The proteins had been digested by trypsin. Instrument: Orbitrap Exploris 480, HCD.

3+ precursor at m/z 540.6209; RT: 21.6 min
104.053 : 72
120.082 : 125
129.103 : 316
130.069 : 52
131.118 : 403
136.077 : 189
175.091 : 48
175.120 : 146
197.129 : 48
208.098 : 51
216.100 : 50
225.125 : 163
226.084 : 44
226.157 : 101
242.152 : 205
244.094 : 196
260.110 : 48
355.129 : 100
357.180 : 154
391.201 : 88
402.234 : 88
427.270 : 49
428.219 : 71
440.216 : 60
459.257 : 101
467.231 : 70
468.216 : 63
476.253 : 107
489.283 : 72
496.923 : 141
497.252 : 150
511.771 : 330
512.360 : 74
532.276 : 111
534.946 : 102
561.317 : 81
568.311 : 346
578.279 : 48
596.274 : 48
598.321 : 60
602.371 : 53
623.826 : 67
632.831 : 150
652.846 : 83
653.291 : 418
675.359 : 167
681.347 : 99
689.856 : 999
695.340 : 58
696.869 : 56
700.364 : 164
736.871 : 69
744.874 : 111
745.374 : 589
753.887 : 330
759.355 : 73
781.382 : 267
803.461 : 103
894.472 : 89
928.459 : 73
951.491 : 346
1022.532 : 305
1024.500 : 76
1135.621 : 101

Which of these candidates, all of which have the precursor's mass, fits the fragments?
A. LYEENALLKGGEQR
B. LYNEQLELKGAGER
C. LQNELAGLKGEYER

Select C (LQNELAGLKGEYER). b and y ion matches: 2 for A, 3 for B and 18 for C.

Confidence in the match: 99%
Peak assignments:
  175.120 y1 +R
  467.231 y3 +YE
  596.274 y4 +E
  653.291 y5 +G
  781.382 y6 +K
  391.201 y6 2+
  894.472 y7 +L
  951.491 y8 +G
  476.253 y8 2+
  1022.532 y9 +A
  511.771 y9 2+
  1135.621 y10 +L
  568.311 y10 2+
  632.831 y11 2+ +E
  689.856 y12 2+ +N
  753.887 y13 2+ +Q
  242.152 b2 +LQ
  598.321 b5 +NEL
  623.826 y11-H2O 2+
  681.347 y12-NH3 2+
  744.874 y13-H2O 2+
  745.374 y13-NH3 2+
  225.125 b2-NH3
  468.216 b4-NH3
  534.946 precursor-NH3 3+
  216.100 int(NE-CO)
  226.084 int(NE-H2O)
  244.094 int(NE)
  357.180 int(NEL)
  428.219 int(NELA)
  136.077 immonium Y